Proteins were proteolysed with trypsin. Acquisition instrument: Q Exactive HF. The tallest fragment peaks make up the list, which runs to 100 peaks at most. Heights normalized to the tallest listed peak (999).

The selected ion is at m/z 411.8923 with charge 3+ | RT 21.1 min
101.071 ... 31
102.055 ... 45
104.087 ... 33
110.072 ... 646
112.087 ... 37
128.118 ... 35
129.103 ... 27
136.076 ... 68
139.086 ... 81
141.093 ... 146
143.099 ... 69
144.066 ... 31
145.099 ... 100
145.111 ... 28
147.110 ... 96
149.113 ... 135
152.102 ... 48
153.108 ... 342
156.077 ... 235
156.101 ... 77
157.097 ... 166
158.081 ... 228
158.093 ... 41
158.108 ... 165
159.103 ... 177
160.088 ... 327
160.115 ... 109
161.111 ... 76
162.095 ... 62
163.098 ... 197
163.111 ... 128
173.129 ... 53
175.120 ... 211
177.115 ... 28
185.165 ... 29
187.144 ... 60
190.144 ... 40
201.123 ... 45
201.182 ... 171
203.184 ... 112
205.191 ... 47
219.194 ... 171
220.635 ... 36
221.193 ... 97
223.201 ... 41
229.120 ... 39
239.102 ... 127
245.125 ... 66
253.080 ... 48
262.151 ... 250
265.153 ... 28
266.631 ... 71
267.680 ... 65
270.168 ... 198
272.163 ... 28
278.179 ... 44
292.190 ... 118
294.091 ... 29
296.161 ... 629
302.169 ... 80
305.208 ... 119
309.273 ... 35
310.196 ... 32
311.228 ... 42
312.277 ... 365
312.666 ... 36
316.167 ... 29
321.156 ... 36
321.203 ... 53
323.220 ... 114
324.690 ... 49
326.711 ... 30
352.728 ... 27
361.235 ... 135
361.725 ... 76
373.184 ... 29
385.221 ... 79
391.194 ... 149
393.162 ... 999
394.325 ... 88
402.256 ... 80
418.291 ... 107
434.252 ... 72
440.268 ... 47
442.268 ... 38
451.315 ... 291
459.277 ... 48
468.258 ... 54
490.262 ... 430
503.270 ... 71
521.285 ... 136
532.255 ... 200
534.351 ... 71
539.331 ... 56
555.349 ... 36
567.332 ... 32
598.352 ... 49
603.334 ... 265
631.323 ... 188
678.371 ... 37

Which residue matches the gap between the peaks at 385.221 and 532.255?
Difference 147.034, in line with methionine (M) with oxidation (residue mass 147.035).

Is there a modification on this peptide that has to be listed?
Yes, this peptide carries oxidation on M4.

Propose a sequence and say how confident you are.
IRDM(ox)VIVESR
Posterior probability: 99%

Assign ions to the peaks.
{"imm E": 102.06, "imm R-17": 112.09, "y1-17": 158.09, "y1": 175.12, "y2-17": 245.13, "y2": 262.15, "b4^2": 266.63, "b5^2": 316.17, "y3-18": 373.18, "b3": 385.22, "y3": 391.19, "b4-64": 468.26, "y4": 490.26, "b4": 532.26, "b5": 631.32}

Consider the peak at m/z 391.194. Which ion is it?
You are looking at y3 at m/z 391.194, which corresponds to the last 3 residues (ESR), charge 1+.